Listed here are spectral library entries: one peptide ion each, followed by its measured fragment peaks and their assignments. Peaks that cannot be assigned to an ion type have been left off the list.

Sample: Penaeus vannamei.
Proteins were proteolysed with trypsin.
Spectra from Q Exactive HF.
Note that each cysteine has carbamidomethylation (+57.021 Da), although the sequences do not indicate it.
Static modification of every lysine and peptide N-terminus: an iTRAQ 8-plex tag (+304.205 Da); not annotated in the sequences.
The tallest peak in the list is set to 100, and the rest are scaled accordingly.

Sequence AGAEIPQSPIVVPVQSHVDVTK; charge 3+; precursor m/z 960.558
110.071: 11 <immonium H> | 295.139: 18 <int. PQS-H2O> |
305.209: 17 <whole tag> | 310.211: 13 <int. PIV> |
313.150: 21 <int. PQS> | 376.246: 17 <b1> |
433.267: 13 <b2> | 451.314: 37 <y1> |
504.306: 9 <b3> | 523.285: 9 <int. PQSPI> |
552.362: 13 <y2> | 633.347: 47 <b4> |
648.343: 7 <int. PVQSHV> | 651.433: 11 <y3> |
707.402: 20 <y10++> | 746.432: 100 <b5> |
766.459: 19 <y4> | 865.530: 10 <y5> |
971.536: 11 <b7> | 1040.568: 12 <b8-H2O> |
1058.573: 18 <b8> | 1367.767: 7 <b11> |
1413.794: 29 <y10>
Confidence in the match: 0.99